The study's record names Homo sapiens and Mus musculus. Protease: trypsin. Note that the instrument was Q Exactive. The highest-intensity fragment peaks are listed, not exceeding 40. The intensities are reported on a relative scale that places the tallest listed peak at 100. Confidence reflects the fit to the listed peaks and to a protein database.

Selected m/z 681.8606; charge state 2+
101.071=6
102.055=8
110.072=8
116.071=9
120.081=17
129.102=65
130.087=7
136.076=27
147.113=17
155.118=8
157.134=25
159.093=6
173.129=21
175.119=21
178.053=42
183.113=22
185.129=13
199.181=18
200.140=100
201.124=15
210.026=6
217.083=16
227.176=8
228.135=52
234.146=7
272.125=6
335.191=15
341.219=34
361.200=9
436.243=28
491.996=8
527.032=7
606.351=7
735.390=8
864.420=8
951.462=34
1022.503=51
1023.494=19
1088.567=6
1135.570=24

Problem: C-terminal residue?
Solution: Lysine, i.e. K.

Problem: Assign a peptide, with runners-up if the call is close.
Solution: NLLASEEGITTSK
Posterior probability: 99%

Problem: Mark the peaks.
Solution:
147.113	y1
234.146	y2
335.191	y3
436.243	y4
606.351	y6
735.390	y7
864.420	y8
951.462	y9
1022.503	y10
1135.570	y11
228.135	b2
341.219	b3
129.102	y1-H2O
130.087	y1-NH3
200.140	a2
157.134	internal-LA-CO
185.129	internal-LA
199.181	internal-LL-CO
217.083	internal-SE
227.176	internal-LL
102.055	immonium E

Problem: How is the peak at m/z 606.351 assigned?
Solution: Ion y6 is the peak at m/z 606.351: the last 6 residues (GITTSK), charge 1+.

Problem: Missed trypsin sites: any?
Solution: The peptide contains none.

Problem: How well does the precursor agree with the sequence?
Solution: Against the calculated m/z of 681.8592, the error is +2.1 ppm.